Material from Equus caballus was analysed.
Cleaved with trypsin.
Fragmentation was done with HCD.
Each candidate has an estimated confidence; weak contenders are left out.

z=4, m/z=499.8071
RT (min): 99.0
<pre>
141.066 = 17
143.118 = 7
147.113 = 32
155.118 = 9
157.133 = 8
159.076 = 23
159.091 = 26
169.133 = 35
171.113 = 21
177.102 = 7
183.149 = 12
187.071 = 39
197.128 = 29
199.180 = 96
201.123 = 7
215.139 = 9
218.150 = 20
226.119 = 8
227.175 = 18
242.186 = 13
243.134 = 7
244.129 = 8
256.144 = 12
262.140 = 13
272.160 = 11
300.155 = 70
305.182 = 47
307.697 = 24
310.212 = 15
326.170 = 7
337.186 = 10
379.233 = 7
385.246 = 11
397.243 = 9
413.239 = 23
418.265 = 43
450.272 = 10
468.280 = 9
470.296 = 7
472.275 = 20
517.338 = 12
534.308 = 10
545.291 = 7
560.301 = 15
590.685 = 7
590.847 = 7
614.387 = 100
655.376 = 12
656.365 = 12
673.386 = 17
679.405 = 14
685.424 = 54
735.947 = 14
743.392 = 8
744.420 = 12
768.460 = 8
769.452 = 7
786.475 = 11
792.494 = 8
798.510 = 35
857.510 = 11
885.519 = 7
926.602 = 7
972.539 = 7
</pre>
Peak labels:
141.066 → int. SA-H2O
143.118 → int. LG-CO
147.113 → y1
159.076 → int. SA
169.133 → int. PV-CO
171.113 → int. LG
187.071 → int. GE
197.128 → int. PV
199.180 → a2
201.123 → y2-NH3
215.139 → int. EL-CO
218.150 → y2
227.175 → b2
242.186 → int. LK
243.134 → int. EL
244.129 → int. KD
272.160 → int. LSA
300.155 → int. LGE
305.182 → y3
307.697 → y6++
310.212 → int. PVL
385.246 → a4
397.243 → int. PVLS
413.239 → b4
418.265 → y4
468.280 → int. PVLSA
470.296 → int. LLKD
517.338 → y5
590.685 → y17+++
590.847 → b11-H2O++
614.387 → y6
679.405 → y13++
685.424 → y7
735.947 → y14++
792.494 → y15++
798.510 → y8
885.519 → y17++
926.602 → y9
Peptide candidates:
#1 LLGELLKDSTKLAPVLSAK (confidence 99%)
Formula: C91H162N22O27; Explained intensity: 76%; Bonds covered: 13 of 18; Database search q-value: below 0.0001